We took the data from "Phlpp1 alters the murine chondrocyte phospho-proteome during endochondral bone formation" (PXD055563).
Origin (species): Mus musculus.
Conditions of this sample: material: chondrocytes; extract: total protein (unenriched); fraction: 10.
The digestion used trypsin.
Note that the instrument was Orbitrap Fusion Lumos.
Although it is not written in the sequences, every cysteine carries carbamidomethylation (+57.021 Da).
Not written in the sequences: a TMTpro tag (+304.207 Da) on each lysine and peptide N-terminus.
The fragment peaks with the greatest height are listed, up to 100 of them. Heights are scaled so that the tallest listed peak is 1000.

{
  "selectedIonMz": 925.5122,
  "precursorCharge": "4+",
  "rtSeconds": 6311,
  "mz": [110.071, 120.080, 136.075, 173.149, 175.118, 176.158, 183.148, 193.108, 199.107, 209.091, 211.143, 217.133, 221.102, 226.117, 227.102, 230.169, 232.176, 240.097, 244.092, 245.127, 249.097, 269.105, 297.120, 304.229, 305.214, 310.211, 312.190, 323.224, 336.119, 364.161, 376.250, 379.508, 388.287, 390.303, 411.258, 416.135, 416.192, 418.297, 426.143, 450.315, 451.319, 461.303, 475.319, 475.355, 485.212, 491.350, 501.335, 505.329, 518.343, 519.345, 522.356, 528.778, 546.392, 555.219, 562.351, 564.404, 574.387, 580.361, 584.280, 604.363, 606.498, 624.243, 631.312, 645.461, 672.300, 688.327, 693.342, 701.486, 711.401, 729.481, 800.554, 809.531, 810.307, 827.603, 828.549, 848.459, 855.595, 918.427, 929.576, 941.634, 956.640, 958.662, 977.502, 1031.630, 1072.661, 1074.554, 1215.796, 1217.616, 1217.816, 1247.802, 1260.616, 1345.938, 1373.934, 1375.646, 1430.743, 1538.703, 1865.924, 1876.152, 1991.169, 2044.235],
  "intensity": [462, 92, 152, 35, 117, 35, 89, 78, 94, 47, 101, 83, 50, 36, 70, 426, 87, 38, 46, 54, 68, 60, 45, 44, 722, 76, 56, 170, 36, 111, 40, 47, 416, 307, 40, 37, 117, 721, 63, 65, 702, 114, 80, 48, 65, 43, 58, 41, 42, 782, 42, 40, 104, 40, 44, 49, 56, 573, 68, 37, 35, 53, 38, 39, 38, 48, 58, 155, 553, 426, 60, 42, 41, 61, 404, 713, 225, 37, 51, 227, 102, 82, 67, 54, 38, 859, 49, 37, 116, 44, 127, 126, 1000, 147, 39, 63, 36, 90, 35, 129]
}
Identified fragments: y(1) 451.319 | y(2) 580.361 | y(3) 711.401 | y(4) 848.459 | y(5) 977.502 | y(6) 1074.554 | y(8) 1260.616 | y(9) 1375.646 | y(9)++ 688.327 | y(10) 1538.703 | b(1) 418.297 | b(2) 519.345 | b(4) 729.481 | b(5) 828.549 | b(6) 941.634 | b(7) 1373.934 | b(9)++ 809.531 | b(12) 1876.152 | b(14)++ 1031.630 | y(2)-H2O 562.351 | y(6)-H2O++ 528.778 | b(2)-H2O 501.335 | b(12)-H2O++ 929.576 | b(14)-H2O 2044.235 | a(1) 390.303 | a(2) 491.350 | a(4) 701.486 | a(5) 800.554 | a(7) 1345.938 | int. PL-CO 183.148 | int. TP 199.107 | int. EP-H2O 209.091 | int. PL 211.143 | int. PF-CO 217.133 | int. EP 227.102 | int. PF 245.127 | int. HM 269.105 | int. PLV 310.211 | int. TPL 312.190 | int. YN[+0.9840]G 336.119 | int. PEH 364.161 | int. TPLV 411.258 | int. PFGN 416.192 | int. LK 546.392 | int. PEHME 624.243 | int. VLK 645.461 | int. PLVLK 855.595 | imm H 110.071 | imm F 120.080 | imm Y 136.075 | intact tag 305.214
Candidate sequences:
- LTPLVLKPFGNSVSVYN[+0.9840]GEPEHMEK, probability 99%
Molecular formula: C150[13C]21H271N33[15N]6O48S; Precursor mass error: -0.4 ppm; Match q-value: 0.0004; Organism: Mus musculus; Neutral mass: 3698.020 Da